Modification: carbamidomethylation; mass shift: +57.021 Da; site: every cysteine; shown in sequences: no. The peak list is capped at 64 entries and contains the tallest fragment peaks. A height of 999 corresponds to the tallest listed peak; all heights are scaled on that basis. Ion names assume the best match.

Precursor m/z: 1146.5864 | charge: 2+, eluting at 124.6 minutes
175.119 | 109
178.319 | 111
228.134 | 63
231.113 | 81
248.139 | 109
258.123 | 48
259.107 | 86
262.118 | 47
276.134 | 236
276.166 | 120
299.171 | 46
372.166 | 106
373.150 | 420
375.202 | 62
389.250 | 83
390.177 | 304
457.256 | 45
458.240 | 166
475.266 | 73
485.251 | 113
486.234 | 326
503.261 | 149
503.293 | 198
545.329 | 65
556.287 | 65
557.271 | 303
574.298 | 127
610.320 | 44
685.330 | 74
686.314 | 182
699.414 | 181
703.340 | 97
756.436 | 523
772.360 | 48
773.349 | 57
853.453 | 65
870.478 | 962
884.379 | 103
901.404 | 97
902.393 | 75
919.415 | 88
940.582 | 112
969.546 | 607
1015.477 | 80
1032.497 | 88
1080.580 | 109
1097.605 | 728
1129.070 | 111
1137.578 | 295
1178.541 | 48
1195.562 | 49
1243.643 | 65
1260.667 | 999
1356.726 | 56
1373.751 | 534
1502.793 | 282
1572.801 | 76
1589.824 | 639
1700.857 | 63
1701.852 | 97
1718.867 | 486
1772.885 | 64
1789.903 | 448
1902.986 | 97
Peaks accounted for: 175.12 [y1 +R], 276.17 [y2 +T], 389.25 [y3 +L], 503.29 [y4 +N], 699.41 [y6 +PV], 756.44 [y7 +G], 870.48 [y8 +N], 969.55 [y9 +V], 1097.61 [y10 +Q], 1260.67 [y11 +Y], 1373.75 [y12 +L], 1502.79 [y13 +E], 1589.82 [y14 +S], 1718.87 [y15 +E], 1902.99 [y17 +LA], 276.13 [b2 +QF], 390.18 [b3 +N], 503.26 [b4 +L], 574.30 [b5 +A], 703.34 [b6 +E], 919.42 [b8 +SE], 1032.50 [b9 +L], 1195.56 [b10 +Y], 853.45 [y8-NH3], 1080.58 [y10-NH3], 1243.64 [y11-NH3], 1356.73 [y12-NH3], 1572.80 [y14-NH3], 1700.86 [y15-H2O], 1701.85 [y15-NH3], 1772.89 [y16-NH3], 258.12 [b2-H2O], 259.11 [b2-NH3], 372.17 [b3-H2O], 373.15 [b3-NH3], 485.25 [b4-H2O], 486.23 [b4-NH3], 556.29 [b5-H2O], 557.27 [b5-NH3], 685.33 [b6-H2O], 686.31 [b6-NH3], 772.36 [b7-H2O], 773.35 [b7-NH3], 901.40 [b8-H2O], 902.39 [b8-NH3], 1015.48 [b9-NH3], 1178.54 [b10-NH3], 248.14 [a2], 475.27 [a4], 1137.58 [precursor-H2O++], 228.13 [int(NL)], 262.12 [int(FN)], 299.17 [int(NLA)], 375.20 [int(FNL)]
Proposed peptide: QFNLAESELYQVNGPVNLTR [almost certain, 99%]
Modifications: none | Chemical formula: C101H158N28O33 | Precursor mass error: +1.6 ppm | Explained intensity: 90% | Cleavages seen: 17 of 19

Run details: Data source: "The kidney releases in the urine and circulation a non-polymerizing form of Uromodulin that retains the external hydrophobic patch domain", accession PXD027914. Conditions of this sample: organism: Homo sapiens; method: Orbitrap Fusion Lumos, trypsin digest, EThcD. Proteins were subjected to digestion with trypsin. Fragmented using HCD.